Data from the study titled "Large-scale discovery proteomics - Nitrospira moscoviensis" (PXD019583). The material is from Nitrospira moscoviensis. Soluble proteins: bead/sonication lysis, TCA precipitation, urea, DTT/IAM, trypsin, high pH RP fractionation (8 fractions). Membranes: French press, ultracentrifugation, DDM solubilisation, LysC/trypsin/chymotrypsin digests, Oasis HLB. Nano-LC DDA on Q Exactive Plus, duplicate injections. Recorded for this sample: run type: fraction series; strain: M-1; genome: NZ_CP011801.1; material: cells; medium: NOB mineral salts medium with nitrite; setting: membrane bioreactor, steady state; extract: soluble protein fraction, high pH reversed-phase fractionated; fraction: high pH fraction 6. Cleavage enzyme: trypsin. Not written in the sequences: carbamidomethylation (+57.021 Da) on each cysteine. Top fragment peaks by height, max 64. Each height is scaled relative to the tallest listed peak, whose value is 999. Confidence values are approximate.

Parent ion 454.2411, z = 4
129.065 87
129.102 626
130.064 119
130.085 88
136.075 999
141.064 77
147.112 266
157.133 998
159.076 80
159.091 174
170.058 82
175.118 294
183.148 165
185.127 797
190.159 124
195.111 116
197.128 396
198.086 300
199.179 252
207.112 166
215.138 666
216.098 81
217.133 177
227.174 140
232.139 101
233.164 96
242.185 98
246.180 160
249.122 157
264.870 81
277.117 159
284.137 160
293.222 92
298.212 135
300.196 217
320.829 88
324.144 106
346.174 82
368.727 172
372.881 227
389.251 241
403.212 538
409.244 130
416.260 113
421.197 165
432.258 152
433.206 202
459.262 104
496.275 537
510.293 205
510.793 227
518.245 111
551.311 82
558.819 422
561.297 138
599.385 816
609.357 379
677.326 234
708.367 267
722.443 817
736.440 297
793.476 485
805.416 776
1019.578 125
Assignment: IKFEIGSAYPFEERK, probability 99%
Molecular formula: C85H128N20O24
Mass error: -3.2 ppm
Intensity explained: 27%
Cleavages seen: 7 of 14
Species: Nitrospira moscoviensis
Order not fixed by the main ion series: I1-K2, E4-Y9, E13-R14
Peaks accounted for: {"y1-H2O": 129.102, "y1-NH3": 130.085, "immonium Y": 136.075, "y1": 147.112, "internal-GSA-H2O": 198.086, "internal-GSA": 216.098, "b2": 242.185, "y5-NH3++": 346.174, "b3": 389.251, "y6++": 403.212, "y3": 432.258, "y4": 561.297, "y5": 708.367, "y6": 805.416}